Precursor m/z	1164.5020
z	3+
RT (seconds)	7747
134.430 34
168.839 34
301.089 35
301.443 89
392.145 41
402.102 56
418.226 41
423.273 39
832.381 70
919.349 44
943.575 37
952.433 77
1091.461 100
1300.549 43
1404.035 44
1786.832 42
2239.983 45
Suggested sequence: FDEFFSQSC[Carbamidomethyl]APGSQPGSNLC[Carbamidomethyl]ALC[Carbamidomethyl]VGNDQGVDK
Confidence: tentative, 60%
Measured neutral mass: 3490.484 Da
Annotated peaks: 392.145 (b3+), 418.226 (y4+), 832.381 (y8+), 952.433 (y18++), 1091.461 (y10+)

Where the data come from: Sample organism: Sus scrofa domesticus. Digestion was done with trypsin. Spectra from Q Exactive HF, fragmentation method HCD.